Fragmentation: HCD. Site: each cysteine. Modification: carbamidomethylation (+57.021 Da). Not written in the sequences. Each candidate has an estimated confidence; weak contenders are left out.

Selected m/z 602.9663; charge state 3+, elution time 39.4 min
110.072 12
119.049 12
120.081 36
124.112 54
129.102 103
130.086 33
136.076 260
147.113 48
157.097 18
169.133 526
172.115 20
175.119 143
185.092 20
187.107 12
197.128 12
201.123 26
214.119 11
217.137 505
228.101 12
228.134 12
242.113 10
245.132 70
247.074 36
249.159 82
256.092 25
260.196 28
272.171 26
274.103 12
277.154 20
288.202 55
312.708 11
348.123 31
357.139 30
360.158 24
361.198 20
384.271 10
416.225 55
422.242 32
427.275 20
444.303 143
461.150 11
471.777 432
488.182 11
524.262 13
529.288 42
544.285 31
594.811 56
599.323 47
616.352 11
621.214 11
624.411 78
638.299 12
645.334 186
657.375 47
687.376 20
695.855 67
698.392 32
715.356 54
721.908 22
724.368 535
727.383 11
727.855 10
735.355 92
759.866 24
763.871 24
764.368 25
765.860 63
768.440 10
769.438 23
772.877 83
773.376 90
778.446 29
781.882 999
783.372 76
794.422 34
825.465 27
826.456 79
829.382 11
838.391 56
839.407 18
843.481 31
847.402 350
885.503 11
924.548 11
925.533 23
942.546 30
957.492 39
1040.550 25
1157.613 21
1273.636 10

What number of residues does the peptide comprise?
17 residues.

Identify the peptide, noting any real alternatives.
IMDGTTMDVGAVGDLRR [very high, 99%]

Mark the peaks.
mz,ion
129.102,internal VG-CO
157.097,internal VG
175.119,y1
217.137,a2
228.134,internal VGA
245.132,b2
247.074,internal MD
256.092,internal DGT-H2O
274.103,internal DGT
348.123,internal TMD
360.158,b3
422.242,y8^2
427.275,y3-NH3
444.303,y3
471.777,y9^2
529.288,y10^2
594.811,y11^2
599.323,y5-NH3
616.352,y5
645.334,y12^2
695.855,y13^2
698.392,y6-NH3
724.368,y14^2
768.440,y7-H2O
772.877,y15-H2O^2
773.376,y15-NH3^2
781.882,y15^2
825.465,y8-H2O
826.456,y8-NH3
838.391,y16-H2O^2
843.481,y8
847.402,y16^2
942.546,y9
1040.550,y10-NH3

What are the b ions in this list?
b2 and b3.